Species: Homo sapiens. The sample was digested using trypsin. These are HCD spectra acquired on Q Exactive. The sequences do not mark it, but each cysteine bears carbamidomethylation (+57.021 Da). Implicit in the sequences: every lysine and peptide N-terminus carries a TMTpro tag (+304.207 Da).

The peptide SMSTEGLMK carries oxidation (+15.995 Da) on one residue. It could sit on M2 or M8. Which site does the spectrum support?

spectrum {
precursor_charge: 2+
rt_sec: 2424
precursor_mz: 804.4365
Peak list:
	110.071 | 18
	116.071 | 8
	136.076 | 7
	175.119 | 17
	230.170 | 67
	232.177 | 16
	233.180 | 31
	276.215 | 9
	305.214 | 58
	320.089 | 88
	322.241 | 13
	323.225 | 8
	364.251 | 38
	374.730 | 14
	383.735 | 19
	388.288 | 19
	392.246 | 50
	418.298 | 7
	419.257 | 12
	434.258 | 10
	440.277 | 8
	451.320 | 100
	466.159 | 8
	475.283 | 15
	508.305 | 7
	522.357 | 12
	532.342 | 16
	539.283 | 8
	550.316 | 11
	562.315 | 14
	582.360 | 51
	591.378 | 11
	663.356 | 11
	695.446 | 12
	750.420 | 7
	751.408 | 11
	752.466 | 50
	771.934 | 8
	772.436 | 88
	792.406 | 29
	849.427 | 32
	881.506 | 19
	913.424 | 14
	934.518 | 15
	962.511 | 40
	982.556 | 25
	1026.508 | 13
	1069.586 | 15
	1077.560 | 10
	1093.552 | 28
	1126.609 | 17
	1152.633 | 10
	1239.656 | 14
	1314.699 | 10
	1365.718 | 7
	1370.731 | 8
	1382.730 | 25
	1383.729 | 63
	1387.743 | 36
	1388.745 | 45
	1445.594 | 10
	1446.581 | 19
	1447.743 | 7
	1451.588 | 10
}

There is a fit between y2 at 582.360, y4 at 752.466 and y6 at 982.556 and M2, and none between y2 at 582.360, y4 at 752.466 and y6 at 982.556 and M8. The modification is assigned to M2: SM[+15.9949]STEGLMK.

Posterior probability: 99%
Fragment matches: 451.32 is y1 +K; 582.36 is y2 +M; 695.45 is y3 +L; 752.47 is y4 +G; 881.51 is y5 +E; 982.56 is y6 +T; 1069.59 is y7 +S; 392.25 is b1 +S; 539.28 is b2 +M[+15.9949]; 913.42 is b6; 1026.51 is b7 +L; 475.28 is b2-CH4SO; 562.32 is b3-CH4SO; 792.41 is b5-CH4SO; 849.43 is b6-CH4SO; 962.51 is b7-CH4SO; 1093.55 is b8-CH4SO; 364.25 is a1; 772.44 is precursor-CH4SO++; 305.21 is whole tag